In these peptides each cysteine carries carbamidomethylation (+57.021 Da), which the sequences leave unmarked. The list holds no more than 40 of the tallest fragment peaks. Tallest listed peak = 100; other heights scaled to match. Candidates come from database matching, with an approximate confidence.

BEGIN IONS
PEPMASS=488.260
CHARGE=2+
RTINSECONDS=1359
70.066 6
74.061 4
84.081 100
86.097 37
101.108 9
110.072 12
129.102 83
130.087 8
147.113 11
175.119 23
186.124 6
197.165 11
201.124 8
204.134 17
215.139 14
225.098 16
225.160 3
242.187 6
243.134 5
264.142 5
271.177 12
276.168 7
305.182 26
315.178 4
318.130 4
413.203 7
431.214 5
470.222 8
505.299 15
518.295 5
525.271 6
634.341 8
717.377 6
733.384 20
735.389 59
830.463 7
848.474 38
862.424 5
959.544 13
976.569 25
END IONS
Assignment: LESQTIER (prob. 98%)
Mods: none | Monoisotopic mass: 974.5033 Da | Intensity explained: 17% | Cleavages seen: 4 of 7 | Source protein: Uncharacterized protein (FUT82_04485, A0A0B7GW31) | Position in protein: 238-245 | Neutral mass: 974.505 Da
Interpreted peaks:
74.06  T immonium
86.10  L/I immonium
175.12  y(1)
215.14  a(2)
243.13  b(2)
518.30  y(4)
733.38  y(6)
862.42  y(7)
Likely co-fragmented peptide: KLTESLTGK (2+), giving y(1) 147.11, y(2) 204.13, b(2) 242.19, y(3) 305.18, y(5) 505.30, y(6) 634.34, y(7) 735.39, b(8) 830.46, y(8) 848.47

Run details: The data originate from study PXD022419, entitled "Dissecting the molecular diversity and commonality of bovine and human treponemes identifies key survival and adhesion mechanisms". Sample details: organism: Treponema phagedenis; material: cell pellet. For digestion, trypsin was used. Data acquired on Q Exactive.